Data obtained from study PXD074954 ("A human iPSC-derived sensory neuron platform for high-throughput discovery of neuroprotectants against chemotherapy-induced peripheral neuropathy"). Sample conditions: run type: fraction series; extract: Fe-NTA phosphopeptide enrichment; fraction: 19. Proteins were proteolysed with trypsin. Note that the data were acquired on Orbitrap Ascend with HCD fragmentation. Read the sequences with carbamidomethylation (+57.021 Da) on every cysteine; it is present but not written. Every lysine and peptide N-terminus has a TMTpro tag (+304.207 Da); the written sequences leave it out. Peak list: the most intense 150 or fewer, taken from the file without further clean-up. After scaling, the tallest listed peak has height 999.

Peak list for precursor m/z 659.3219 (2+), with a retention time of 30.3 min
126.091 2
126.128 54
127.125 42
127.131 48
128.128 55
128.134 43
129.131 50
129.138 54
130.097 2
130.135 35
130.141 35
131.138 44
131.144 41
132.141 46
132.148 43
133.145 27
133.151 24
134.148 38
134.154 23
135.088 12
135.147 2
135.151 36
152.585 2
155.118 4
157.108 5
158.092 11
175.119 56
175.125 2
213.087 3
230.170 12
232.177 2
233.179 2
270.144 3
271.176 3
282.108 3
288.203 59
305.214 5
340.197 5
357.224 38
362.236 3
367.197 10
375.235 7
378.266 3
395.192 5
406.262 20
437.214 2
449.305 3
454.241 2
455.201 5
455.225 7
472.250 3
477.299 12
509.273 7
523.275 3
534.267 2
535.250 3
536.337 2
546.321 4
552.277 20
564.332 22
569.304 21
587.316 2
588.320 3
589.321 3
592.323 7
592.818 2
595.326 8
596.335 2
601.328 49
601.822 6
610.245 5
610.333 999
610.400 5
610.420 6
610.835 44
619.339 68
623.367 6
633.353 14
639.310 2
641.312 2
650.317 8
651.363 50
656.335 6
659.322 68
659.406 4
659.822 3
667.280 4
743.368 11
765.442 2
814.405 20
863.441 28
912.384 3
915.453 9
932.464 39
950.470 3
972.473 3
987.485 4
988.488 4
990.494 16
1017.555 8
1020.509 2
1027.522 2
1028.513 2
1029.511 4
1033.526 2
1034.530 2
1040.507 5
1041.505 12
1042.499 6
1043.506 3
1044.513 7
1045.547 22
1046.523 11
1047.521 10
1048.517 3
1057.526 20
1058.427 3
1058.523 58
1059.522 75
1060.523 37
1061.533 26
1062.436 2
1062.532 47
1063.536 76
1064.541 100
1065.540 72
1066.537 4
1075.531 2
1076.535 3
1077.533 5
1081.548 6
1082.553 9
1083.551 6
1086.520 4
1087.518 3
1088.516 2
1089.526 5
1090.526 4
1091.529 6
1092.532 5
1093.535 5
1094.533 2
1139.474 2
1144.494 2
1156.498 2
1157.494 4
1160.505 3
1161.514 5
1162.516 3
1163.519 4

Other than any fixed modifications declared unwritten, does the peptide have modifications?
Yes; phosphorylation on S7.

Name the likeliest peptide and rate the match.
1) TASSPDS(+79.97)LR 99%

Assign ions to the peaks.
126.13 (reporter), 127.13 (reporter), 127.13 (reporter), 128.13 (reporter), 128.13 (reporter), 129.13 (reporter), 129.14 (reporter), 130.14 (reporter), 130.14 (reporter), 131.14 (reporter), 131.14 (reporter), 132.14 (reporter), 132.15 (reporter), 133.15 (reporter), 133.15 (reporter), 134.15 (reporter), 134.15 (reporter), 135.15 (reporter), 135.15 (reporter), 157.11 (y1-18), 158.09 (y1-17), 175.12 (y1), 213.09 (internal PD), 271.18 (y2-17), 288.20 (y2), 305.21 (tag ion), 357.22 (y3-98), 378.27 (a1), 406.26 (b1), 449.31 (a2), 455.20 (y3), 472.25 (y4-98), 477.30 (b2), 536.34 (a3), 546.32 (b3-18), 564.33 (b3), 569.30 (y5-98), 610.33 (p-98(2+)), 610.84 (p-98(2+) iso1), 623.37 (a4), 633.35 (b4-18), 650.32 (p-18(2+)), 651.36 (b4), 656.34 (y6-98), 659.32 (p(2+)), 659.82 (p(2+) iso1), 667.28 (y5), 743.37 (y7-98), 814.41 (y8-98), 863.44 (b6), 912.38 (y8), 932.46 (b7-98), 1045.55 (b8-98)